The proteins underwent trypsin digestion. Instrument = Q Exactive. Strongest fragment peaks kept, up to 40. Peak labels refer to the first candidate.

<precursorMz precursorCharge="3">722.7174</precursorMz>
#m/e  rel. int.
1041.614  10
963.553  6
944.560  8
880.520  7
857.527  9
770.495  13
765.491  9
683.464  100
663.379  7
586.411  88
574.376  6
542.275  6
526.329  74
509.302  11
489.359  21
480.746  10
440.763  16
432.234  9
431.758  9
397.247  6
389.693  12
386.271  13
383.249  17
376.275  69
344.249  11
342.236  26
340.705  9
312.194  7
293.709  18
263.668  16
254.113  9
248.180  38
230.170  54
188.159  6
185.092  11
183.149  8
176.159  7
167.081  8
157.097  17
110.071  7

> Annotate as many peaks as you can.
* 376.28 = y1 +K(+229.16)
* 489.36 = y2 +I
* 586.41 = y3 +P
* 293.71 = y3²⁺
* 683.46 = y4 +P
* 342.24 = y4²⁺
* 770.50 = y5 +S
* 857.53 = y6 +S
* 944.56 = y7 +S
* 1041.61 = y8 +P
* 386.27 = b1 +(+229.16)-R
* 389.69 = b5²⁺
* 526.33 = b3-H3PO4
* 263.67 = b3-H3PO4²⁺
* 312.19 = b4-H3PO4²⁺
* 340.71 = b5-H3PO4²⁺
* 397.25 = b6-H3PO4²⁺
* 880.52 = b7-H3PO4
* 440.76 = b7-H3PO4²⁺
* 480.75 = b7-H2O²⁺
* 157.10 = PS-CO internal
* 167.08 = PS-H2O internal
* 185.09 = PS internal
* 230.17 = cleaved tag

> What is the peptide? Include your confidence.
(+229.16)-RAS(+79.97)PGLSM(+15.99)PSSSPPIK(+229.16)
Confidence: 99%
Runners-up: none found

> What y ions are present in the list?
y1, y2, y3, y4, y5, y6, y7 and y8.

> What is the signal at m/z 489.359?
The peak at m/z 489.359 comes from y2, that is, the last 2 residues (IK), charge 1+.

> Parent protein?
Krueppel-like factor 3 (KLF3, P57682), residues 90 to 105.